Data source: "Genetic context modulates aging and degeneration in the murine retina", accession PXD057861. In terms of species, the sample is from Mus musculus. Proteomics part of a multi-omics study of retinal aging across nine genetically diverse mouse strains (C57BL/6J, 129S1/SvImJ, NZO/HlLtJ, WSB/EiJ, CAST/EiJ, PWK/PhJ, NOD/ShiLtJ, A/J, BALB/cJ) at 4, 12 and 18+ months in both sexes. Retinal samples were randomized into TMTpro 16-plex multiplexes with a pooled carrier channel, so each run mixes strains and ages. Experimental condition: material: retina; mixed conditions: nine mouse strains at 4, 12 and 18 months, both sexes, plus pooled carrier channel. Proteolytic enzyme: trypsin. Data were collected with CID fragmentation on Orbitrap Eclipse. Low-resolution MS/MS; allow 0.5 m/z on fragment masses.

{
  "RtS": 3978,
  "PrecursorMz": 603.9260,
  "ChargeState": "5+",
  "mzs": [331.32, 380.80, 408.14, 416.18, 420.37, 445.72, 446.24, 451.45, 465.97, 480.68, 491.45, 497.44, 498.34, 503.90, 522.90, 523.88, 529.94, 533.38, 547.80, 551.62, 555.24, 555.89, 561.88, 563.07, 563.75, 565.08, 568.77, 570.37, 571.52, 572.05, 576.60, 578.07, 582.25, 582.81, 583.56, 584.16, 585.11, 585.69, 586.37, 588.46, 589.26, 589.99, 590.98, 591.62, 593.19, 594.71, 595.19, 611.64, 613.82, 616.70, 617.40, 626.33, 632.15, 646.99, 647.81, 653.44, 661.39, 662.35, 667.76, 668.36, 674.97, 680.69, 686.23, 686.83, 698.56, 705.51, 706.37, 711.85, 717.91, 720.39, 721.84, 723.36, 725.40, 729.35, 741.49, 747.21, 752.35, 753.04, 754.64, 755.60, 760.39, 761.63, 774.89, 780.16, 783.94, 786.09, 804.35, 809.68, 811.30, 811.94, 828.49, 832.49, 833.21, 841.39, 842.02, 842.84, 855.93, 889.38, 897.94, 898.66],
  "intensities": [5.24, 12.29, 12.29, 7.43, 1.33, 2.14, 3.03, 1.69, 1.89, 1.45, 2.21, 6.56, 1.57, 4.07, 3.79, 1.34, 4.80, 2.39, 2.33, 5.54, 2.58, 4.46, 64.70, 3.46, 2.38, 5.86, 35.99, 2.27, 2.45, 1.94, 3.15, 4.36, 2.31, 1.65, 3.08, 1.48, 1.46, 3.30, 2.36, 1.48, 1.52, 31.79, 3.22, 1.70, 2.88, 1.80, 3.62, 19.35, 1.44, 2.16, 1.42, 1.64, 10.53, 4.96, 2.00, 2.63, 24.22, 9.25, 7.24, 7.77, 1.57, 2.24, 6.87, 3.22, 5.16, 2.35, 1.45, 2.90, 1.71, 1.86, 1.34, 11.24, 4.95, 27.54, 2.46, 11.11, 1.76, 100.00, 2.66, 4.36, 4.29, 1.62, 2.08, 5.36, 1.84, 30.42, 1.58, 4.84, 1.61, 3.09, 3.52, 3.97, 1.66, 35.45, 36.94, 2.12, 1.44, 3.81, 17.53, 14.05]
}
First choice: [TMTpro]-DLGAVAQVHAENGDIVEEEQK[TMTpro]R
Match probability: 99%
Modified residues: a TMTpro tag on the N-terminus and a TMTpro tag on K21; Calculated mass: 3014.5918 Da; Precursor error: +0.6 ppm; Intensity explained: 46%; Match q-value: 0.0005; Protein: Dihydropyrimidinase-related protein 4 (Dpysl4, O35098); Precursor neutral mass: 3014.594 Da; Order taken from the database: D1-L2, G3-A4, Q7-D14, E17-R22
Peak annotations:
m/z 753.04: y17+++
m/z 561.88: y6++
m/z 841.39: b14++
m/z 786.09: y18+++
m/z 729.35: y16+++
m/z 661.39: b4
m/z 611.64: y7++
m/z 897.94: b15++
m/z 380.80: b5++
m/z 662.35: b4 isotope
m/z 760.39: b5
m/z 533.38: b2